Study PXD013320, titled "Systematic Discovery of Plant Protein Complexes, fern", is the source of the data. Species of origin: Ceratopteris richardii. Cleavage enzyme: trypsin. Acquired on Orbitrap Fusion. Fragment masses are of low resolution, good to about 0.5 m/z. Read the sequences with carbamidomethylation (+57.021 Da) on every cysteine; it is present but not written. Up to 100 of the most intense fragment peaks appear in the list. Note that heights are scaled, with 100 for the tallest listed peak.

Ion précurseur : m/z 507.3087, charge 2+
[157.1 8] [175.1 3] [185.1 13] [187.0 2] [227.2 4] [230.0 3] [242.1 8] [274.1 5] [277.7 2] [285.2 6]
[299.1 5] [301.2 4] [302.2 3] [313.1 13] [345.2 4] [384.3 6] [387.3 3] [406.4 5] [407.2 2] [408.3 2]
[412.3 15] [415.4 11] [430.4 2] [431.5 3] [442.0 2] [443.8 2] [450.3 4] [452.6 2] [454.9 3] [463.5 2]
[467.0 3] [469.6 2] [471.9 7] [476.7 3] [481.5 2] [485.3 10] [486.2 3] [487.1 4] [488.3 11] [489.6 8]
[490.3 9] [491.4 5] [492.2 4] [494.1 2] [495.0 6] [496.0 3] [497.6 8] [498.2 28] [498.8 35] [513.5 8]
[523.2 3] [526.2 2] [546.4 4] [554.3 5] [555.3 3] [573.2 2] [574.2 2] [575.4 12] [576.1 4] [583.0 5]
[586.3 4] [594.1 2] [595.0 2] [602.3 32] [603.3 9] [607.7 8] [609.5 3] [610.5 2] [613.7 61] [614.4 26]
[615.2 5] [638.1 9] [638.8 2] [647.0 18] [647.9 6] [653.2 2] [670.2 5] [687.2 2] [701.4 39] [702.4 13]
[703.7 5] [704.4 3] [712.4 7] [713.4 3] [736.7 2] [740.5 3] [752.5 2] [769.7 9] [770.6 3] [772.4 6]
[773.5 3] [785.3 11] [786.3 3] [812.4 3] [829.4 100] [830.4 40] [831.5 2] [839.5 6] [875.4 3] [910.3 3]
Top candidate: AIGAVNTIVR, probability 99%
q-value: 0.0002
Protein match: shikimate dehydrogenase (NADP(+)) (KP509_02G050600, A0A8T2VDG0)
Protein positions: 315-324
Order not shown by the fragments: A1-I2
Peaks accounted for:
  175.1 y(1)+
  185.1 b(2)+
  242.1 b(3)+
  274.1 y(2)+
  285.2 a(4)+
  313.1 b(4)+
  387.3 y(3)+
  412.3 b(5)+
  415.4 y(8)++
  488.3 y(4)+
  498.2 prec-H2O++
  526.2 b(6)+
  602.3 y(5)+
  603.3 y(5)+ M+1
  701.4 y(6)+
  702.4 y(6)+ M+1
  740.5 b(8)+
  772.4 y(7)+
  773.5 y(7)+ M+1
  812.4 y(8)-NH3+
  829.4 y(8)+
  830.4 y(8)+ M+1
  839.5 b(9)+